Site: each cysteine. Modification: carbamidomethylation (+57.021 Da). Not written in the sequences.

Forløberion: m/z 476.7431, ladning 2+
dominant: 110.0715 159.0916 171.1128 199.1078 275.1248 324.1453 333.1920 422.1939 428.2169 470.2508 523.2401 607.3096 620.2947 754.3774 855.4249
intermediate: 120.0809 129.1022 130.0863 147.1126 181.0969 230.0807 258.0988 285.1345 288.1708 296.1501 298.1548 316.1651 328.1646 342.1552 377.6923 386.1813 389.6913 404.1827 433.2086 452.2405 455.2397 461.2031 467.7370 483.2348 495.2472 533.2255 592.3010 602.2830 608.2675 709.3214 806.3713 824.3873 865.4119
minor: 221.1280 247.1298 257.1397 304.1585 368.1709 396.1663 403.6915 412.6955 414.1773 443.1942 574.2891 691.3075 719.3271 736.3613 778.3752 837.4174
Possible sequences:
1. PTFHHWK (confident, 99%)
PTMs: none; Molecular formula: C47H61N13O9; Precursor error: +0.1 ppm; Explained intensity: 82%; Cleavages seen: 6 of 6; Neutral mass: 951.472 Da; Order not shown by the fragments: none
Annotation:
Imm-H: 110.07
Imm-F: 120.08
y1-H2O: 129.10
y1-NH3: 130.09
y1: 147.11
Imm-W: 159.09
a2: 171.11
b2-H2O: 181.10
b2: 199.11
internal HH-CO: 247.13
internal FH-CO: 257.14
internal HH: 275.12
internal FH: 285.13
internal HW-CO: 296.15
y4++: 304.16
y2-NH3: 316.17
internal HW: 324.15
b3-H2O: 328.16
y2: 333.19
internal TFH-H2O: 368.17
y5++: 377.69
internal TFH: 386.18
b6++: 403.69
internal FHH: 422.19
y6++: 428.22
y3-H2O: 452.24
a4: 455.24
internal HHW: 461.20
precursor-H2O++: 467.74
y3: 470.25
b4: 483.23
internal TFHH: 523.24
a5: 592.30
b5-H2O: 602.28
y4: 607.31
b5: 620.29
y5: 754.38
a6: 778.38
b6: 806.37
y6-H2O: 837.42
y6: 855.42

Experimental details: Species of origin: Homo sapiens. Fragmented by HCD.